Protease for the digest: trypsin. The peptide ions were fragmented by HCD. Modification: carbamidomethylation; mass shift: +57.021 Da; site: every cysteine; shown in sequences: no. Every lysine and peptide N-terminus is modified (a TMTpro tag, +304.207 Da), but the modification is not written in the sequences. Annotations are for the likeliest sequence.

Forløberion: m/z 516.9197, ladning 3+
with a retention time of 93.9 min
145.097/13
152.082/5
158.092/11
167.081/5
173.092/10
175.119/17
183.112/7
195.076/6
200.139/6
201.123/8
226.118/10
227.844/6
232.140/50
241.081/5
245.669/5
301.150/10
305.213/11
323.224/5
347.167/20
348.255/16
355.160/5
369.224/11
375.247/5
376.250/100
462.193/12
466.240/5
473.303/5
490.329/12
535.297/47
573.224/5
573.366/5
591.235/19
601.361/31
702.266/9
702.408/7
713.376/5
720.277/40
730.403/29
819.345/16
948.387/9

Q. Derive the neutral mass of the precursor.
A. 1547.737 Da, the result of (m/z minus 1.00728) times 3.

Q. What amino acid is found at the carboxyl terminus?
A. Residue: arginine (R).

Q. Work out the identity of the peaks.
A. 175.119 y1 +R; 232.140 y2 +G; 347.167 y3 +D; 462.193 y4 +D; 591.235 y5 +E; 720.277 y6 +E; 819.345 y7 +V; 948.387 y8 +E; 376.250 b1 +A; 473.303 b2 +P; 601.361 b3 +Q; 730.403 b4 +E; 158.092 y1-NH3; 573.224 y5-H2O; 702.266 y6-H2O; 713.376 b4-NH3; 348.255 a1; 573.366 a3; 702.408 a4; 226.118 internal PQ; 355.160 internal PQE; 305.213 whole tag

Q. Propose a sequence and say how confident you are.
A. APQEVEEDDGR
Assignment confidence: 99%
Alternatives: none in contention

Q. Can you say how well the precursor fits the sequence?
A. Computed m/z 516.9202, giving -1.0 ppm error.